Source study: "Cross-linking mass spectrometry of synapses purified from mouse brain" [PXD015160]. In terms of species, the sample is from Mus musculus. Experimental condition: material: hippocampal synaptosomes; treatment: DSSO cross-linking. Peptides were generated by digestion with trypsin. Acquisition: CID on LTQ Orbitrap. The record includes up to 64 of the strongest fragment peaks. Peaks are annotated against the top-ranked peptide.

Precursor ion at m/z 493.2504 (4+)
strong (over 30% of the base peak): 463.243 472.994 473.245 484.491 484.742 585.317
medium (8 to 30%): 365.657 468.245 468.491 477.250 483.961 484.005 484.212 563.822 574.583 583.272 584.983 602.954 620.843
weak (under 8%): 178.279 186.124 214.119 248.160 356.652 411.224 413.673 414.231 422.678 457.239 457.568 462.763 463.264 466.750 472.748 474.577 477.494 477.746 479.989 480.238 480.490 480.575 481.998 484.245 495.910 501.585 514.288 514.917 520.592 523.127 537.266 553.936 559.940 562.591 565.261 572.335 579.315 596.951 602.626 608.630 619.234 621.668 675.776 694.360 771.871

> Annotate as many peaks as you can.
y2 (248.16), y6-H2O 2+ (356.65), y6 2+ (365.66), y3 (411.22), y7-H2O 2+ (413.67), b11 3+ (414.23), y7 2+ (422.68), b12 3+ (463.24), y4 (468.25), precursor-CH4SO 4+ (477.25), b13 3+ (501.59), b9 2+ (514.29), b14 3+ (520.59), b10 2+ (563.82), y5-H2O (565.26), y5 (583.27), b16 3+ (608.63), b11 2+ (620.84), b12 2+ (694.36), b14-NH3 2+ (771.87)

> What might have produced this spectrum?
IHQDGIHILVNM(ox)N(deam)GYTK
Estimated confidence: almost certain
Close rivals: none

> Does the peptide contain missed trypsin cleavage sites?
The peptide contains none.

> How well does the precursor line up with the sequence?
Taking 493.2505 as the calculated m/z, the error equals -0.1 ppm.

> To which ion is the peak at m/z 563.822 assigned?
Peak at m/z 563.822, assigned b10 2+: the first 10 residues (IHQDGIHILV), charge 2+.